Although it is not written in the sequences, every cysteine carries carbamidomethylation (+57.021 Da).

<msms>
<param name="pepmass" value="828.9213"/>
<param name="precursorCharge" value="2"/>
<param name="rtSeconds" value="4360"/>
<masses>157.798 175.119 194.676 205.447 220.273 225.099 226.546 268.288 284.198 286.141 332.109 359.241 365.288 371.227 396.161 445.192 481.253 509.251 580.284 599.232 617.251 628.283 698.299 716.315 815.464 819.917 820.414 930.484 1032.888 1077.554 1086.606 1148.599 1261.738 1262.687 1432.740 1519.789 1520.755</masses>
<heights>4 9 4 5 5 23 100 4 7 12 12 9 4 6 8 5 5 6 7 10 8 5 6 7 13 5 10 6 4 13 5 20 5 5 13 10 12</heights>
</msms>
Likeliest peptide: HSGNIAFDEIVDIAR
Conf.: confident, 99%
Monoisotopic mass: 1655.8267 Da; Mass error: +0.8 ppm; Intensity explained: 40%; Bonds covered: 9 of 14
Annotated peaks: 175.12 = y1, 359.24 = y3, 815.46 = y7, 930.48 = y8, 1077.55 = y9, 1148.60 = y10, 1432.74 = y13, 1519.79 = y14, 225.10 = b2, 396.16 = b4, 509.25 = b5, 580.28 = b6, 481.25 = a5, 819.92 = precursor-H2O++, 820.41 = precursor-NH3++

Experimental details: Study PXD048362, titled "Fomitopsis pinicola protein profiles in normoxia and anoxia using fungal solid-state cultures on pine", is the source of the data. The sample was obtained from Fomitopsis pinicola. Digestion protease: trypsin. Mass spectrometer used: Orbitrap Exploris 480.